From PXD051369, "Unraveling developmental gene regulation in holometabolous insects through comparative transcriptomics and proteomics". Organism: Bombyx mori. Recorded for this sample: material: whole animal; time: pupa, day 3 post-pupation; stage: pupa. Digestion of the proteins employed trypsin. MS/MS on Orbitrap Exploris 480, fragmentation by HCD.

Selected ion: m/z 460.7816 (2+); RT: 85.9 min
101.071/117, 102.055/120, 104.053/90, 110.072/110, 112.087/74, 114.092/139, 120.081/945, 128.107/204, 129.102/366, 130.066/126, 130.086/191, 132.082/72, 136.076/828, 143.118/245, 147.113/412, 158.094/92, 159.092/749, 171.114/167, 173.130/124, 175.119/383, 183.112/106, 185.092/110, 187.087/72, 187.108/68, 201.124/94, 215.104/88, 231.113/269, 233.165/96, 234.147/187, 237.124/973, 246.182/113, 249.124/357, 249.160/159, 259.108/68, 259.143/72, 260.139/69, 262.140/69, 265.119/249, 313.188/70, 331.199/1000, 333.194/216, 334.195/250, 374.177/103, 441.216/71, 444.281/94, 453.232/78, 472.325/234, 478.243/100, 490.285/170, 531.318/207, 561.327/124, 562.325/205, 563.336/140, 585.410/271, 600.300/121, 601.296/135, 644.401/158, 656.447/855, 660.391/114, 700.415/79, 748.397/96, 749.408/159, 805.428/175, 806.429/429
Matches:
- TYALALLR [near certain, 98%]
Modified residues: none; Formula: C43H73N11O11; Monoisotopic mass: 919.5491 Da; Mass error: -0.5 ppm; Matched intensity: 27%; Cleavages seen: 4 of 7; Order taken from the database: T1-Y2, A5-L7
Fragment matches: 112.087 Imm-R-NH3, 136.076 Imm-Y, 158.094 y1-NH3, 175.119 y1, 237.124 a2, 265.119 b2, 472.325 y4, 585.410 y5, 656.447 y6